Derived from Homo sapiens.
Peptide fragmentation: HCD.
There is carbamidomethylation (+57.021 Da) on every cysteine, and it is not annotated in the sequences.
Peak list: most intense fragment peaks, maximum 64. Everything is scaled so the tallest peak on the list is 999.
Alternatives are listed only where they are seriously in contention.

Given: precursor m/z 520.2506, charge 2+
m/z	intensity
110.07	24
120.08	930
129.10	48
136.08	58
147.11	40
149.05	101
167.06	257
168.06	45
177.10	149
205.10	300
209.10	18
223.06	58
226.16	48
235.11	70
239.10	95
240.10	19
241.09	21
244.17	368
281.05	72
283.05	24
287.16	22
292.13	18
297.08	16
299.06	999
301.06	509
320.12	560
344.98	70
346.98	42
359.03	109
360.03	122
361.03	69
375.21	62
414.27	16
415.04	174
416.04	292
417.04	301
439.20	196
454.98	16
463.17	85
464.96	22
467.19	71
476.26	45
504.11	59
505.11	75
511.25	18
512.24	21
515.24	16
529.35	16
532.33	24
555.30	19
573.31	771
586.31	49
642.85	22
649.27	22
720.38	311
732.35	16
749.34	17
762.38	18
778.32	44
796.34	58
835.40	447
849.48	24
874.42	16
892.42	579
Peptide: FGDFPTMPK
Conf.: 99%
Mods: none
Chemical formula: C49H70N10O13S
Calculated monoisotopic mass: 1038.4845 Da
Mass error: +2.1 ppm
Explained intensity: 56%
Backbone bonds with an ion: 8 of 8
Protein match: Zinc phosphodiesterase ELAC protein 2 (ELAC2, Q9BQ52)
Protein's organism: Homo sapiens
Precursor neutral mass: 1038.487 Da
Stretches of unproven order: none
Ions assigned:
120.08 → imm. F
129.10 → y1-H2O
147.11 → y1
177.10 → a2
205.10 → b2
226.16 → y2-H2O
244.17 → y2
287.16 → y5 2+
292.13 → a3
320.12 → b3
375.21 → y3
439.20 → a4
467.19 → b4
476.26 → y4
511.25 → p-H2O 2+
555.30 → y5-H2O
573.31 → y5
720.38 → y6
778.32 → b7-H2O
796.34 → b7
835.40 → y7
874.42 → y8-H2O
892.42 → y8